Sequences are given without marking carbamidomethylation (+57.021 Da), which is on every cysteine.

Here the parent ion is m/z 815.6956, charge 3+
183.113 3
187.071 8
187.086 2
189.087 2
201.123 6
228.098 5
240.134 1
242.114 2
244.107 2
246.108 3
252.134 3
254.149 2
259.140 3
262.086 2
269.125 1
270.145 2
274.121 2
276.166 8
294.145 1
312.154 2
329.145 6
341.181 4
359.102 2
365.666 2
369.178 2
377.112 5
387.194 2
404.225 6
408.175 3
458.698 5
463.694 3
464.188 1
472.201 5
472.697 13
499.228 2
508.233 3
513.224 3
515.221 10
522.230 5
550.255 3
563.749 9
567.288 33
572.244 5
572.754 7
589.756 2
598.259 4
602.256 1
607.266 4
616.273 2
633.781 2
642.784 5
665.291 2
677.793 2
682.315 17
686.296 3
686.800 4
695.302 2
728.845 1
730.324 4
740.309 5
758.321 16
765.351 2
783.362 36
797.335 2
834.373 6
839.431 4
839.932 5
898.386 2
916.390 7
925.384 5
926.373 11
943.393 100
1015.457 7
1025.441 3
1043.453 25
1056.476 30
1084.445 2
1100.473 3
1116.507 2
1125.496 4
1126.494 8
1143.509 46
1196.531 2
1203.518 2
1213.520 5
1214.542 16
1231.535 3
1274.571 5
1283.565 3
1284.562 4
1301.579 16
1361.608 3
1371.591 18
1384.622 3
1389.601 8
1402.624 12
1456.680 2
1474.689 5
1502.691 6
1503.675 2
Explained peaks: internal-VT-H2O (183.113) | internal-GE (187.071) | internal-TS (189.087) | internal-VT (201.123) | internal-SAS-H2O (228.098) | internal-GW (244.107) | internal-SAS (246.108) | y2-NH3 (259.140) | internal-CT (262.086) | b2-NH3 (269.125) | internal-IC (274.121) | y2 (276.166) | internal-CTD-H2O (359.102) | internal-CTD (377.112) | y3-NH3 (387.194) | y3 (404.225) | b7²⁺ (408.175) | b8-H2O²⁺ (463.694) | y7²⁺ (472.201) | b8²⁺ (472.697) | b9-H2O²⁺ (513.224) | b4 (515.221) | b9²⁺ (522.230) | b10-H2O²⁺ (563.749) | y4 (567.288) | b5 (572.244) | b10²⁺ (572.754) | b11-H2O²⁺ (607.266) | b11²⁺ (616.273) | b12-H2O²⁺ (642.784) | y5-NH3 (665.291) | y5 (682.315) | b13-H2O²⁺ (686.296) | b13-H2O²⁺ 13C (686.800) | b13²⁺ (695.302) | a6 (730.324) | b6-H2O (740.309) | b6 (758.321) | y6-H2O (765.351) | y6 (783.362) | b7-H2O (797.335) | y7-H2O (925.384) | b8-H2O (926.373) | y7 (943.393) | a9 (1015.457) | b9-H2O (1025.441) | b9 (1043.453) | y8 (1056.476) | y9-H2O (1125.496) | b10-H2O (1126.494) | y9 (1143.509) | y10-H2O (1196.531) | b11-H2O (1213.520) | y10 (1214.542) | b11 (1231.535) | y11-H2O (1283.565) | b12-H2O (1284.562) | y11 (1301.579) | a13 (1361.608) | b13-H2O (1371.591) | y12-H2O (1384.622) | b13 (1389.601) | y12 (1402.624) | a14 (1474.689) | b14 (1502.691)
Candidate peptides:
- ERNDGWGEVTSASICTDYQTR, 99%
Modifications: only the fixed ones
Calculated mass: 2444.0663 Da
Precursor error: -0.5 ppm
Intensity explained: 86%
Backbone bonds with an ion: 16 of 20
Organism: Chaetomium thermophilum
Observed mass: 2444.065 Da

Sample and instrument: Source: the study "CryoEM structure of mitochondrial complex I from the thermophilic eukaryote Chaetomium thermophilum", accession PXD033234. The sample comes from Thermochaetoides thermophila. Recorded for this sample: material: purified mitochondrial complex I. Proteins were subjected to digestion with trypsin. Measured on Orbitrap Fusion Lumos (HCD).